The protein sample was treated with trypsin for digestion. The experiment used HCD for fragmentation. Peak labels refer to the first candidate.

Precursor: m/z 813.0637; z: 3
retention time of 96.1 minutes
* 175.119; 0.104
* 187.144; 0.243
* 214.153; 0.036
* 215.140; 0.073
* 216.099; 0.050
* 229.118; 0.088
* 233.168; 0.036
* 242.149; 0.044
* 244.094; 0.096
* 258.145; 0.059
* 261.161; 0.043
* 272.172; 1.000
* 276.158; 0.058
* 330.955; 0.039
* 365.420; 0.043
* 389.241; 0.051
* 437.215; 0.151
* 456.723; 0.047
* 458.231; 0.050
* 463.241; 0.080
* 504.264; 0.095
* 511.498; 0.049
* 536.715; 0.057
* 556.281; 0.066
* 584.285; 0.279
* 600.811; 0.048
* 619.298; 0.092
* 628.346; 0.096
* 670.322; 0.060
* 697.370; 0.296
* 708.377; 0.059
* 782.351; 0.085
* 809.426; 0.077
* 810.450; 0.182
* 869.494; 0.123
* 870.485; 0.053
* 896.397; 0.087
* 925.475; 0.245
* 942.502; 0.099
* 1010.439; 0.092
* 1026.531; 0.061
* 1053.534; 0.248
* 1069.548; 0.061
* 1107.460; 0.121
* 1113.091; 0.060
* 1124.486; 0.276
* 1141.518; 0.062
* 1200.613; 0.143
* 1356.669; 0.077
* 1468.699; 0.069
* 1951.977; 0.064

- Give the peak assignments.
  internal-DQ-CO = 216.099, internal-ID = 229.118, internal-DQ = 244.094, y(2)-H2O = 258.145, internal-FL = 261.161, y(2) = 276.158, y(3) = 389.241, b(4) = 437.215, b(8)^2 = 463.241, y(4) = 504.264, b(5) = 584.285, b(10)^2 = 600.811, y(5) = 619.298, b(6) = 697.370, y(6) = 782.351, b(7) = 810.450, y(7) = 896.397, b(8) = 925.475, y(8) = 1010.439, b(9) = 1053.534, y(9)-NH3 = 1107.460, y(9) = 1124.486, b(10) = 1200.613

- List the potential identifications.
  DAIHFLIDQFINNNYDDLEK
How sure: 0.99
Close rivals: -